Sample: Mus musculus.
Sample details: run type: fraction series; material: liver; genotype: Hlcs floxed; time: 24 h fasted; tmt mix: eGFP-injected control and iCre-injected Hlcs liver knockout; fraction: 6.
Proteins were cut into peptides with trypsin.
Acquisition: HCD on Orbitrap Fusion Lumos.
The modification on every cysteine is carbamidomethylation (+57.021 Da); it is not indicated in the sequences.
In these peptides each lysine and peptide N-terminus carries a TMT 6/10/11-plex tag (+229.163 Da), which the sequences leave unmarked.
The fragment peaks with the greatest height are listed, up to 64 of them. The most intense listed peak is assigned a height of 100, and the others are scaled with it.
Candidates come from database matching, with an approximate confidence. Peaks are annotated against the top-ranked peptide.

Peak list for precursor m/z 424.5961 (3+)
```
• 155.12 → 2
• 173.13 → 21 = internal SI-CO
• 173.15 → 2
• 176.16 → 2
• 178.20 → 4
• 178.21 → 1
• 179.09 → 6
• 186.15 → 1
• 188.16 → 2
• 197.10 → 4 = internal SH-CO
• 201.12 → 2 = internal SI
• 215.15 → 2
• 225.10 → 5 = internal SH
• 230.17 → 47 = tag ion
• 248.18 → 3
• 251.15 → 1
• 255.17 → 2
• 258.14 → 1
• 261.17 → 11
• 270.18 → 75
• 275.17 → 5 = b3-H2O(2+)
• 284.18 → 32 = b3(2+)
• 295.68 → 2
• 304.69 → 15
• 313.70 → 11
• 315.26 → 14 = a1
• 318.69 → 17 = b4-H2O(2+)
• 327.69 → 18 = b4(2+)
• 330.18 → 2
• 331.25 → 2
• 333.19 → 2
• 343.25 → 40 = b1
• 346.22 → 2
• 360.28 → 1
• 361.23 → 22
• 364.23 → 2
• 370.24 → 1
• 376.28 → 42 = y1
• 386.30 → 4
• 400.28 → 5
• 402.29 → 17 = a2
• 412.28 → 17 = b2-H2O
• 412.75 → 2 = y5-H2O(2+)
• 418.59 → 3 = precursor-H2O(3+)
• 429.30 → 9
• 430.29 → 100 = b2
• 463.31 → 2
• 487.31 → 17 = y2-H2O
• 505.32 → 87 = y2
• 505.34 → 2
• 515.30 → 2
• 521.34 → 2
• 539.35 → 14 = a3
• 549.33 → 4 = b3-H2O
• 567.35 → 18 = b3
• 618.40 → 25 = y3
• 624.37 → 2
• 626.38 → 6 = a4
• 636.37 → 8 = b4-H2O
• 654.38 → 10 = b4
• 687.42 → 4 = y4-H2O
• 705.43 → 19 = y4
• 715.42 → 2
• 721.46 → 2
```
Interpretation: LSHSIEK (confidence 99%)
Formula: C51[13C]8H100N12[15N]2O16
Monoisotopic mass: 1270.7651 Da
Explained intensity: 74%
Backbone bonds with an ion: 6 of 6
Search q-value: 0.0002
Organism: Mus musculus
Precursor neutral mass: 1270.766 Da
Stretches of unproven order: none